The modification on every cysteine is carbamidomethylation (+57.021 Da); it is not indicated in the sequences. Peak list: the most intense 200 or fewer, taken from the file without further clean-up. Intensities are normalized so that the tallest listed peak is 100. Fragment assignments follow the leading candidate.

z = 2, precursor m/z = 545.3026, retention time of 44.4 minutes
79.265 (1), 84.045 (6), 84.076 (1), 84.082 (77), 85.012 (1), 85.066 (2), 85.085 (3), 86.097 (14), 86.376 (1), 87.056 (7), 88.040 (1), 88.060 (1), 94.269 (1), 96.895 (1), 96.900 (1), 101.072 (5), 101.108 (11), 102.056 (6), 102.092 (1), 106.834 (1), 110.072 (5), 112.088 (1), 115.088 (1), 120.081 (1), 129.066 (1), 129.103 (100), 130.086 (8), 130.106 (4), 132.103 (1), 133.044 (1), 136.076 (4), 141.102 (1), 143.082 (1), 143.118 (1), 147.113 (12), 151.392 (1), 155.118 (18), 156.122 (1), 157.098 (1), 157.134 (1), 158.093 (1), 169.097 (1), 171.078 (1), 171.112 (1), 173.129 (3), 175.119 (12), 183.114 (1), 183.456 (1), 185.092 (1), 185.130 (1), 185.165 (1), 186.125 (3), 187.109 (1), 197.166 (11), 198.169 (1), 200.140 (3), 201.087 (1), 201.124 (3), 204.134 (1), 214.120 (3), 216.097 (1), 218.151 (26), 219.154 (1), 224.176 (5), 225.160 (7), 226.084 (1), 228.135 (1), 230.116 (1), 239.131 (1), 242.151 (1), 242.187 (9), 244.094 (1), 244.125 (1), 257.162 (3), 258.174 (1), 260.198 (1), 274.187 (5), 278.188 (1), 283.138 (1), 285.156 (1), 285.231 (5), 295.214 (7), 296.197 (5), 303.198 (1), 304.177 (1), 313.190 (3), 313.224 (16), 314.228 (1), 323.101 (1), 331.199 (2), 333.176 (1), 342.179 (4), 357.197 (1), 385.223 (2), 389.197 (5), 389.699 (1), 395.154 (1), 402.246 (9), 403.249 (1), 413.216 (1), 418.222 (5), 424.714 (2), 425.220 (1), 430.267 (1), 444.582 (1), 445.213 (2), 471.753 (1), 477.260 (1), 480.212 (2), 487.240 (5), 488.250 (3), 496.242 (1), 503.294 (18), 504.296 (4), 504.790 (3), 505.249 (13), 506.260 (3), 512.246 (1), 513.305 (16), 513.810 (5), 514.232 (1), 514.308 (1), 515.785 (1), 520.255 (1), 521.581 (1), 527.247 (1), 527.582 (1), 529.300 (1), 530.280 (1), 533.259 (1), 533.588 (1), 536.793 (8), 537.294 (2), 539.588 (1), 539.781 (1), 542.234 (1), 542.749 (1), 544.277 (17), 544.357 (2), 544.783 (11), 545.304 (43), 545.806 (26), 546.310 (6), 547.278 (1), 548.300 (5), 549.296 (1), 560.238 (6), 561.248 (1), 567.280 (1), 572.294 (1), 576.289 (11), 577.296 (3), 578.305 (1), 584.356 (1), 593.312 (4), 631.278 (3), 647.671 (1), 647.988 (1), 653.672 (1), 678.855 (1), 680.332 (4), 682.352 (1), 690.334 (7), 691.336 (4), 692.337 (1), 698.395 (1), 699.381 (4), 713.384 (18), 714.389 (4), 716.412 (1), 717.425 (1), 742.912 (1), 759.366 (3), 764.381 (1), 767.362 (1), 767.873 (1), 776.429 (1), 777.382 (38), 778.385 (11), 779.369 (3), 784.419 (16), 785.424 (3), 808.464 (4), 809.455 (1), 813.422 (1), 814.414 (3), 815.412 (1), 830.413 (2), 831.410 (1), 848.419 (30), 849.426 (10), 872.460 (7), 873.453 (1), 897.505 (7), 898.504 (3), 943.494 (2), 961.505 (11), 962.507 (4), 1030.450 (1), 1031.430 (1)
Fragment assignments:
147.113: y1+
218.151: y2+
333.176: y3+
480.212: y4+
680.332: y6+
777.382: y7+
389.197: y7++
848.419: y8+
424.714: y8++
961.505: y9+
242.187: b2+
313.224: b3+
872.460: b8+
943.494: b9+
129.103: y1-H2O+
130.086: y1-NH3+
200.140: y2-H2O+
201.124: y2-NH3+
529.300: y5-CH4SO+
713.384: y7-CH4SO+
759.366: y7-H2O+
357.197: y7-CH4SO++
784.419: y8-CH4SO+
830.413: y8-H2O+
897.505: y9-CH4SO+
224.176: b2-H2O+
225.160: b2-NH3+
295.214: b3-H2O+
296.197: b3-NH3+
808.464: b8-CH4SO+
101.108: a1+
285.231: a3+
513.305: precursor-CH4SO++
536.793: precursor-NH3++
545.304: precursor++
445.213: int. PSLM(+15.99)
560.238: int. PSLM(+15.99)D
631.278: int. PSLM(+15.99)DA
84.082: imm. K-NH3
86.097: imm. L/I
88.040: imm. D
85.085: imm. K-NH3 M+1
130.106: y1-H2O+ M+1
219.154: y2+ M+1
314.228: b3+ M+1
389.699: y7++ M+1
425.220: y8++ M+1
513.810: precursor-CH4SO++ M+1
514.308: precursor-CH4SO++ M+2
537.294: precursor-NH3++ M+1
545.806: precursor++ M+1
546.310: precursor++ M+2
714.389: y7-CH4SO+ M+1
778.385: y7+ M+1
785.424: y8-CH4SO+ M+1
831.410: y8-H2O+ M+1
849.426: y8+ M+1
898.504: y9-CH4SO+ M+1
962.507: y9+ M+1
Top candidate: KLAPSLM(+15.99)DAK
Confidence: secure
Alternative assignments: none close
Modified residues: oxidation on M7
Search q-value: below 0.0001
Protein: Glycine N-acyltransferase-like protein Keg1 (Keg1, Q9DCY0)
Protein positions: 141-150
Taxon: Mus musculus
Observed mass: 1088.591 Da
Residues whose order the peaks leave open: S5-L6

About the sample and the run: Sampled organism(s): Mus musculus. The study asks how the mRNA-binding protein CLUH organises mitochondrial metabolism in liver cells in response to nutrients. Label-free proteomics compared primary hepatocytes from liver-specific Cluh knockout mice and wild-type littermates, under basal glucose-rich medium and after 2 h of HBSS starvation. Recorded for this sample: material: primary hepatocytes; genotype: liver-specific Cluh knockout. The sample was digested using trypsin. Acquired on Q Exactive with HCD.